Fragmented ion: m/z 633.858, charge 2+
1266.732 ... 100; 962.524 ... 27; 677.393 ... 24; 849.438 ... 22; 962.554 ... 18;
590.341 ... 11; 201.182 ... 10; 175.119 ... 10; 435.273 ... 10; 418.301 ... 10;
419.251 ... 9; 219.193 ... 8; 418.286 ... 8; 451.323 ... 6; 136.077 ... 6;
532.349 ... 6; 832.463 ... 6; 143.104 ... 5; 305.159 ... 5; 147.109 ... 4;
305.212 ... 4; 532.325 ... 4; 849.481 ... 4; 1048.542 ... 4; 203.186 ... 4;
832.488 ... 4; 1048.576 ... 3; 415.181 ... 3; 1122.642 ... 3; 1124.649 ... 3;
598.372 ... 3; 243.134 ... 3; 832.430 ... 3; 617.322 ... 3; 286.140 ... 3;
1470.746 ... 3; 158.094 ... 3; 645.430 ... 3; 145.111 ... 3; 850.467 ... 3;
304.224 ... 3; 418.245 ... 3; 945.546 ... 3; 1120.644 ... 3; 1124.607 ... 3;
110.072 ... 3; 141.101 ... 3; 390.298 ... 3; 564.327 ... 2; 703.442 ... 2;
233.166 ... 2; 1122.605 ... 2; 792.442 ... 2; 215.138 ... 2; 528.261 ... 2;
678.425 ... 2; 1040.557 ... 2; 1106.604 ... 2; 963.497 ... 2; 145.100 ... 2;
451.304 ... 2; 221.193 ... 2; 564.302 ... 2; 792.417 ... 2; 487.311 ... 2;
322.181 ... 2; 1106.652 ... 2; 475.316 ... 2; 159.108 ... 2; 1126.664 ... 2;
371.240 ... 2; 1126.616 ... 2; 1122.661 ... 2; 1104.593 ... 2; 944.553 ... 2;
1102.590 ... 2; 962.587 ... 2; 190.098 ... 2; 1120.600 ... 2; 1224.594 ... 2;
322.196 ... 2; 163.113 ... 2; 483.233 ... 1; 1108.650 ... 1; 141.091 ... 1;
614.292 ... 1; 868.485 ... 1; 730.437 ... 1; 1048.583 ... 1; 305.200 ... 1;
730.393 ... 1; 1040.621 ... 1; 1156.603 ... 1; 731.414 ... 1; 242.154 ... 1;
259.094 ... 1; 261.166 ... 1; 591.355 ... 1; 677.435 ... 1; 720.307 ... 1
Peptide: [iTRAQ8plex]-IGDLELFR (high, 99%)
Calculated mass: 1265.7286 Da; Bond coverage: 7 of 7; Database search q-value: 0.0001; Precursor neutral mass: 1265.701 Da
Fragment matches: y1-NH3 at 158.094; y1 at 175.119; internal GDL at 286.140; y2-NH3 at 305.159; cleaved tag at 305.212; y2 at 322.181; a1 at 390.298; internal GDLE at 415.181; y3-NH3 at 418.245; b1 at 418.301; y3 at 435.273; b2 at 475.316; y4 at 564.302; b3 at 590.341; y5 at 677.393; y6 at 792.417; y7-NH3 at 832.430; b5 at 832.463; y7 at 849.438; b6 at 945.546; precursor at 1266.732

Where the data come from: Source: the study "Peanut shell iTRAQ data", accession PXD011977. The sample was prepared from Arachis hypogaea. The sample: run type: fraction series; material: shell; extract: high-pH reversed-phase peptide fraction; itraq channels: mixed treatment conditions. Cleavage enzyme: trypsin. MS instrument: TripleTOF 5600.